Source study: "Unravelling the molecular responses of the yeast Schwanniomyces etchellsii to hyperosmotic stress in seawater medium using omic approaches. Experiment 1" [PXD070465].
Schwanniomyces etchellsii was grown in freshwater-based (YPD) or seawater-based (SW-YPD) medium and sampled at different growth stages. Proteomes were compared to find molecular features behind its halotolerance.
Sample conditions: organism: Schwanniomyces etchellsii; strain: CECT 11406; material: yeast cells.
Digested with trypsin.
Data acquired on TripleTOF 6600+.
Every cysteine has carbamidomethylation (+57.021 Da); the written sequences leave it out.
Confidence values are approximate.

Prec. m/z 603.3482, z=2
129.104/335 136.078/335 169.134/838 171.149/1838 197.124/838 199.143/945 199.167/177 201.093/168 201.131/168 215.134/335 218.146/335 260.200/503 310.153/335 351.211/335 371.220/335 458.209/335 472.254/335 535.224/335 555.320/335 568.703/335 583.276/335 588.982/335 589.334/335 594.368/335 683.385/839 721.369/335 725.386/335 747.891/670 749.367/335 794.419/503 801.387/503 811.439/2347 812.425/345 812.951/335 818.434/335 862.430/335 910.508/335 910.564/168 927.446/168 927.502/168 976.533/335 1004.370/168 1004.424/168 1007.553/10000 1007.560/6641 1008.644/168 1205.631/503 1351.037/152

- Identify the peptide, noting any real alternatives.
  VVPVQFFELK - near certain, 99%

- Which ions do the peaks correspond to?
  1007.553 y8, 811.439 y6, 171.149 a2, 199.143 b2, 683.385 y5, 260.200 y2, 794.419 y6-NH3, 129.104 y1-H2O, 910.508 y7

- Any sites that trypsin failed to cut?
  It has none.